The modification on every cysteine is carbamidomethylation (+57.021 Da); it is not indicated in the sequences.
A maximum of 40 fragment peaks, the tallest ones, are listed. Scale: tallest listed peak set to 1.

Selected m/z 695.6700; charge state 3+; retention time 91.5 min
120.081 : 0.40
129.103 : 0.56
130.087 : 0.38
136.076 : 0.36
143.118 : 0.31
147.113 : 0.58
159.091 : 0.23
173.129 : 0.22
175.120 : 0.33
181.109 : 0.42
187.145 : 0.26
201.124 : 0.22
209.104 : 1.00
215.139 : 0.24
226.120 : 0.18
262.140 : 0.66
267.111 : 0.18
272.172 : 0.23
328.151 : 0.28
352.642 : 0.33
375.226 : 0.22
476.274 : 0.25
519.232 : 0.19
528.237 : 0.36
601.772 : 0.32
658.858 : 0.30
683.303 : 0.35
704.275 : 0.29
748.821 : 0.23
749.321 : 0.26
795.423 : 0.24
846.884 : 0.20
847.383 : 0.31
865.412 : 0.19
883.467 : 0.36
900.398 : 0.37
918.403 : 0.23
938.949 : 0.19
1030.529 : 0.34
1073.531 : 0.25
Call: HAHENDITHFYMLTIDK
Confidence: highly likely, 90%
Modifications: none; Theoretical neutral mass: 2083.9786 Da; Share of listed intensity explained: 79%; Bonds covered: 11 of 16; Source protein: Histone-lysine N-methyltransferase NSD2 (NSD2, O96028); Protein positions: 1108-1124; Organism: Homo sapiens; Order not fixed by the main ion series: H1-A2, H3-D6, I7-T8
Labelled peaks: 209.104 [b2], 262.140 [y2], 147.113 [y1], 129.103 [y1-H2O], 181.109 [a2], 120.081 [Imm-F], 130.087 [y1-NH3], 900.398 [b8-H2O], 528.237 [b9 2+], 136.076 [Imm-Y], 883.467 [y7], 683.303 [b11 2+], 1030.529 [y8], 352.642 [b6 2+], 601.772 [b10 2+], 847.383 [b14-NH3 2+], 704.275 [b6], 328.151 [b3-H2O], 749.321 [b12 2+ isotope], 187.145 [int(IT-CO)], 476.274 [y4], 215.139 [int(IT)], 918.403 [b8], 748.821 [b12 2+], 375.226 [y3], 846.884 [b14-H2O 2+], 938.949 [y15 2+], 519.232 [b9-H2O 2+], 267.111 [int(HE)]

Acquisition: Derived from Homo sapiens. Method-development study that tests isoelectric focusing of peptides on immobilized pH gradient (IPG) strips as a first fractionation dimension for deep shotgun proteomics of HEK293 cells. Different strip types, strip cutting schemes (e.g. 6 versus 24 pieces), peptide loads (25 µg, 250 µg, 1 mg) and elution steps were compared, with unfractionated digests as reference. Sample conditions: run type: fraction series; strain: HEK293; material: cells; dose: 250 µg peptide; fraction: 04. The enzyme used for digestion was trypsin. The method of fragmentation was HCD.